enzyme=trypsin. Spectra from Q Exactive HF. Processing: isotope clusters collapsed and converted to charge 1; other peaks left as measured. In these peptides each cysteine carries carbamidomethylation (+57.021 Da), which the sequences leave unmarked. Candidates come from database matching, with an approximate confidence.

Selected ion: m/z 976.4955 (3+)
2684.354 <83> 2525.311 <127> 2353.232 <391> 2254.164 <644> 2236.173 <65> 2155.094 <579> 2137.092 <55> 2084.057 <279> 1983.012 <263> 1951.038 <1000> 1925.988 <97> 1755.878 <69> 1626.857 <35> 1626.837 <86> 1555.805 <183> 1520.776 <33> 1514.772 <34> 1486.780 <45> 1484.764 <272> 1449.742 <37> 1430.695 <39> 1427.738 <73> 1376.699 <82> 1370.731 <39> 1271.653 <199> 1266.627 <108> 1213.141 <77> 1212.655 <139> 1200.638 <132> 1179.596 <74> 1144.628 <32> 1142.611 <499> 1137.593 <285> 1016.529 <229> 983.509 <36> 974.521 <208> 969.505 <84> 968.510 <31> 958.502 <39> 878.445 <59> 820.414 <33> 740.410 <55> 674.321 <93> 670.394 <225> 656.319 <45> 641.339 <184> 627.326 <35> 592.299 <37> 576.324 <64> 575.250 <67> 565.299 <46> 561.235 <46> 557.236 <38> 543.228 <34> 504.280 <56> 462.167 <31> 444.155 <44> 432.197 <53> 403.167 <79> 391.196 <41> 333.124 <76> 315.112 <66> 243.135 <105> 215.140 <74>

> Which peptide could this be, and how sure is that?
LECTAVVATGGIEAAGGVEPAPHVHLTDR
Assignment confidence: firm

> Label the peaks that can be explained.
215.140 a2, 243.135 b2, 315.112 internal CTA-H2O, 333.124 internal CTA, 391.196 y3, 403.167 b3, 462.167 internal ECTA, 504.280 y4, 557.236 b5-H2O, 575.250 b5, 627.326 y11-H2O++, 641.339 y5, 674.321 b6, 740.410 y6, 878.445 y17++, 974.521 y8, 1142.611 y10, 1271.653 y11, 1370.731 y12, 1427.738 y13, 1484.764 y14, 1555.805 y15, 1626.837 y16, 1755.878 y17, 1925.988 y19, 1983.012 y20, 2084.057 y21, 2137.092 y22-H2O, 2155.094 y22, 2236.173 y23-H2O, 2254.164 y23, 2353.232 y24, 2525.311 y26

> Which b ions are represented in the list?
b2, b3, b5 and b6.

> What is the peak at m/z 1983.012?
Assignment for m/z 1983.012: y20, i.e. the last 20 residues (GGIEAAGGVEPAPHVHLTDR), charge 1+.